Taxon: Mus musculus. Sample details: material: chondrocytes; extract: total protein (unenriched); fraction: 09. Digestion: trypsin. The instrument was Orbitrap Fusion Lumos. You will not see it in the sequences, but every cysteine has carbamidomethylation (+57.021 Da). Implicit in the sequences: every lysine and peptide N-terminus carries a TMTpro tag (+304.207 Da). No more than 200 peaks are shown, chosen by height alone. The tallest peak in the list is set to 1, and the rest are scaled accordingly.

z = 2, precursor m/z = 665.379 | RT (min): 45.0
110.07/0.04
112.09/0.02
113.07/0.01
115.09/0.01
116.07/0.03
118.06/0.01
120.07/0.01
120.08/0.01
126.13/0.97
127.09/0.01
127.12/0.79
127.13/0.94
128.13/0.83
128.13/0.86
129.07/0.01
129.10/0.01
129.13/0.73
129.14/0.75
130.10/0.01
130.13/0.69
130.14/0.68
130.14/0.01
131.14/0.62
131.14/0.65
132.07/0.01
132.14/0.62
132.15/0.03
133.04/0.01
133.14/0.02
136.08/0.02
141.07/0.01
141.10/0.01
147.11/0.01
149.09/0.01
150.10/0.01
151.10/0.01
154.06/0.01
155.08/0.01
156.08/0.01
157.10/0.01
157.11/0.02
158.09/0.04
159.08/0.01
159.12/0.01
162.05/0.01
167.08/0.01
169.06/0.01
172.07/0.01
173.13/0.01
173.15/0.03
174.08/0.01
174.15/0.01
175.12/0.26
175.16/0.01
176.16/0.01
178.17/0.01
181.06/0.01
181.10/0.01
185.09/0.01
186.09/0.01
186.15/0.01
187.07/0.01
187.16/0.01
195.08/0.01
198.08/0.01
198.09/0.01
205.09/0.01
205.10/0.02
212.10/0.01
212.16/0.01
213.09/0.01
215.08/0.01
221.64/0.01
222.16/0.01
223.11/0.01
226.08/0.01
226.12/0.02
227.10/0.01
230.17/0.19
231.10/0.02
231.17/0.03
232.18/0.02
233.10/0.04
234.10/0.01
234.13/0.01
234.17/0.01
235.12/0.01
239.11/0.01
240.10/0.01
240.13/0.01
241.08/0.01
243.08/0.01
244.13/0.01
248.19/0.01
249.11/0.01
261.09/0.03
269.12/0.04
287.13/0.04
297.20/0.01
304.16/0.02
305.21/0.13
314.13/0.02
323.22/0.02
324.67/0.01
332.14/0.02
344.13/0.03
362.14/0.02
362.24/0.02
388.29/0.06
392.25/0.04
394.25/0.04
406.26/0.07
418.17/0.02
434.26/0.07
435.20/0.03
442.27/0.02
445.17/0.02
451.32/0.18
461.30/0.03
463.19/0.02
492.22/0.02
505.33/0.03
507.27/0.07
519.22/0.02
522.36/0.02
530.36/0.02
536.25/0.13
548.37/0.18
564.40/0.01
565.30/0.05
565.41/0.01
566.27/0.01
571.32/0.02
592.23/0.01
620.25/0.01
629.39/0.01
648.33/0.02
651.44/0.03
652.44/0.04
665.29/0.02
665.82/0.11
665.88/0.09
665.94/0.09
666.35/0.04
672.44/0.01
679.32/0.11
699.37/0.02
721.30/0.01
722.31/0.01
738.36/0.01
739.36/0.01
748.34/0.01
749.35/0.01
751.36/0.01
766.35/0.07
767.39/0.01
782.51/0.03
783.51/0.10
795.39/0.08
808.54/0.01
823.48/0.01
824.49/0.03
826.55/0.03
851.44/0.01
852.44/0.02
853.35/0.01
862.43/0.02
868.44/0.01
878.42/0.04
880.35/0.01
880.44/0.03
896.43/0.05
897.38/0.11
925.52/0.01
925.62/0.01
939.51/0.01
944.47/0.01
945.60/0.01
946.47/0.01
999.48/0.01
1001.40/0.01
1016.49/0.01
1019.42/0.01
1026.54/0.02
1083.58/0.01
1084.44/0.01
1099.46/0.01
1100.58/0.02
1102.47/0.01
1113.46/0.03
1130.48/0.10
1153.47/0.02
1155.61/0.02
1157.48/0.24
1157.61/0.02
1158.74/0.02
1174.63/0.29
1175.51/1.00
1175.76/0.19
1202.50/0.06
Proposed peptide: SDGDSIK
Reliability: 0.90
Modifications: only the fixed ones; Molecular formula: C44[13C]14H98N10[15N]4O20; Intensity explained: 64%; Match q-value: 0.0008; Observed mass: 1328.743 Da; Residues whose order the peaks leave open: G3-D4
Fragment matches: y1 451.32 | y2 564.40 | y3 651.44 | y5 823.48 | b1 392.25 | b2 507.27 | b4 679.32 | b5 766.35 | b5-18 748.34 | a5 738.36 | whole tag 305.21 | tag reporter 126.13 | tag reporter 127.12 | tag reporter 127.13 | tag reporter 128.13 | tag reporter 128.13 | tag reporter 129.13 | tag reporter 129.14 | tag reporter 130.13 | tag reporter 130.14 | tag reporter 130.14 | tag reporter 131.14 | tag reporter 131.14 | tag reporter 132.14 | tag reporter 132.15 | tag reporter 133.14
Another precursor seems to contribute: EMTETMER, charge 2, m/z 665.82; its peaks: y1 175.12 | y2 304.16 | y3 435.20 | y4 536.25 | b2 565.30 | y5 665.29 | b3 666.35 | b4 795.39 | b5 896.43 | y7 897.38